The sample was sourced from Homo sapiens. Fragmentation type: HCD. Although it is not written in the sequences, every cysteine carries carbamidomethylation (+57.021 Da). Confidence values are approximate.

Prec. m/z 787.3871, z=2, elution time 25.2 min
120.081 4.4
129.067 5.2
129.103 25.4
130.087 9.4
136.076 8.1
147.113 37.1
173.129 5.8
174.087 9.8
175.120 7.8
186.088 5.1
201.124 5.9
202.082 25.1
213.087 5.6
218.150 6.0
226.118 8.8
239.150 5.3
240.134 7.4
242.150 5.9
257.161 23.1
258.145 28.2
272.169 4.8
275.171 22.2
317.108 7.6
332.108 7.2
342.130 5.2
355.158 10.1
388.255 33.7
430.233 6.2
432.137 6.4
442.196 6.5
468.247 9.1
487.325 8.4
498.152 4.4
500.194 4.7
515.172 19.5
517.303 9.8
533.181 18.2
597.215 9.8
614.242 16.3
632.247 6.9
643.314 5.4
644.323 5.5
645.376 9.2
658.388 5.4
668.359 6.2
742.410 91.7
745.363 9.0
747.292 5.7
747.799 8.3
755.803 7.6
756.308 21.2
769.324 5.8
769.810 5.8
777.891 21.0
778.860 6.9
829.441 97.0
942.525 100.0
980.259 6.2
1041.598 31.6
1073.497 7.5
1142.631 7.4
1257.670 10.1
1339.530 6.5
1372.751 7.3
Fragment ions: {"y1-H2O": 129.10, "y1-NH3": 130.09, "y1": 147.11, "TV-CO internal": 173.13, "a2": 174.09, "TV internal": 201.12, "b2": 202.08, "PQ internal": 226.12, "LQ internal": 242.15, "y2-H2O": 257.16, "y2-NH3": 258.15, "y2": 275.17, "b3": 317.11, "DDT internal": 332.11, "PQE internal": 355.16, "y3": 388.26, "b4": 432.14, "SPQE internal": 442.20, "PQEL internal": 468.25, "b5-H2O": 515.17, "y4": 517.30, "b5": 533.18, "b6-H2O": 614.24, "b6": 632.25, "y6": 742.41, "y7": 829.44, "y8": 942.53, "y9": 1041.60, "y10": 1142.63, "y11": 1257.67}
Sequence: NSDDTVLSPQELQK (prob. 99%)
Calculated mass: 1572.7631 Da | Precursor error: -2.2 ppm | Intensity explained: 74% | Precursor neutral mass: 1572.760 Da | Stretches of unproven order: N1-S2, P9-Q10